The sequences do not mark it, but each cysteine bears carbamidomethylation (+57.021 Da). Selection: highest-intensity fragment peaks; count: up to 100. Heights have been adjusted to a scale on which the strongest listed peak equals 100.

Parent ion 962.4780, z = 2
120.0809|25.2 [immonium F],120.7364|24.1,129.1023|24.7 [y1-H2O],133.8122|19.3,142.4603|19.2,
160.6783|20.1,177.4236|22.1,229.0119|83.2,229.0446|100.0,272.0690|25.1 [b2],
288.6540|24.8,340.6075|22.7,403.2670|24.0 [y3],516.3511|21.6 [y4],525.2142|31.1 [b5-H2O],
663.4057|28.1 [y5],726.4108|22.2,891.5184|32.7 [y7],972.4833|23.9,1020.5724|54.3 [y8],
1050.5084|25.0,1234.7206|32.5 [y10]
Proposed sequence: (pyro)-QCIGTM(ox)TIEIDFLQKK
Estimated confidence: probable, 90%
Not ruled out: n/a
Chemical formula: C84H138N20O27S2
Species: Homo sapiens
Observed mass: 1922.941 Da
Order not shown by the fragments: Q1-C2, I3-M6, T7-I8, I10-D11, Q14-K16

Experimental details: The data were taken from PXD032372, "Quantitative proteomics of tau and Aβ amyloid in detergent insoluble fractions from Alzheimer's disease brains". The biological material was derived from Homo sapiens. The sample: material: frontal cortex; clinical group: Alzheimer's disease. Protease: trypsin. Instrument = Orbitrap Eclipse; fragmentation = HCD.